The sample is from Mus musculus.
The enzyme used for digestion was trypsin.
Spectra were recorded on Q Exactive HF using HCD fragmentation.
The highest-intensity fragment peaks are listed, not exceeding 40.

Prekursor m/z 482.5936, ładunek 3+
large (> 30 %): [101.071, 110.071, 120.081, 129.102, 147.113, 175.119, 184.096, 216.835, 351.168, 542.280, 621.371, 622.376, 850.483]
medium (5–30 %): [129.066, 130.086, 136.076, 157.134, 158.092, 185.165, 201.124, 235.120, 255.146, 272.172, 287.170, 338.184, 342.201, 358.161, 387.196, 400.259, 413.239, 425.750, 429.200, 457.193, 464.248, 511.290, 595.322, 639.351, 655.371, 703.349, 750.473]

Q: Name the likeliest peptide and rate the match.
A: LAK[Succinyl]EIAQQLGM[Oxidation]K (firm, 99%)

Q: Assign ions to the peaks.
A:
Imm-Q	101.07
y(1)-H2O	129.10
y(1)-NH3	130.09
y(1)	147.11
a(2)	157.13
y(3)-CH4SO	287.17
y(3)	351.17
b(3)	413.24
y(4)	464.25
b(4)	542.28
b(5)	655.37
y(6)-NH3	703.35

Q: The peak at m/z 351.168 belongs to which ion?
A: At m/z 351.168 the ion is y(3), which denotes the last 3 residues (GMK), charge 1+.

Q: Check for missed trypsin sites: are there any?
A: None.

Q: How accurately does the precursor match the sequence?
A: The calculated m/z comes out at 482.5938, for an error of -0.4 ppm.